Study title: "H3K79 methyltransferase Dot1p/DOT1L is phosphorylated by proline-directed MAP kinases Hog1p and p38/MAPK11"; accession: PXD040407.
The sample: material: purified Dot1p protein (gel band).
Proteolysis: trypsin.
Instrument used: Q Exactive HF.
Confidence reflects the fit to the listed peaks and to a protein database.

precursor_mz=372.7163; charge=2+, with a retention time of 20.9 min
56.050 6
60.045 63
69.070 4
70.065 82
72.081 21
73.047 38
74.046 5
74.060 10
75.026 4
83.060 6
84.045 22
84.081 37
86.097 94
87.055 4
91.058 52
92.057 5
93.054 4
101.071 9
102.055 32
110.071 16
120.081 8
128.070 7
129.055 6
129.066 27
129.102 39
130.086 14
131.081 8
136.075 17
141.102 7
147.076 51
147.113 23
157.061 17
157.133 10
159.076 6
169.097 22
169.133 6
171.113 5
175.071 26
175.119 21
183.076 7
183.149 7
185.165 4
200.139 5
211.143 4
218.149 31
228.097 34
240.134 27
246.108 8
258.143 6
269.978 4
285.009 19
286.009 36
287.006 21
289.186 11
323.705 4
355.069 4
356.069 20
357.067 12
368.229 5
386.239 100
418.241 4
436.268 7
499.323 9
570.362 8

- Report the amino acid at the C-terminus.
  Lysine [K].

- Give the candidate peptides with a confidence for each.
  SSAIPAAK
Certainty: 99%

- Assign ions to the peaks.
  a1: 60.045
imm. P: 70.065
imm. K-NH3: 84.081
imm. L/I: 86.097
y1-H2O: 129.102
y1-NH3: 130.086
int SA-CO: 131.081
int PA-CO: 141.102
a2: 147.076
y1: 147.113
b2-H2O: 157.061
int SA: 159.076
int PA: 169.097
b2: 175.071
int IP-CO: 183.149
y2-H2O: 200.139
int IP: 211.143
y2: 218.149
b3-H2O: 228.097
int PAA: 240.134
b3: 246.108
y3: 289.186
y4-H2O: 368.229
y4: 386.239
y5: 499.323
y6: 570.362

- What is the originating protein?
  Myosin-3 (MYO3, P36006), residues 1041 to 1048.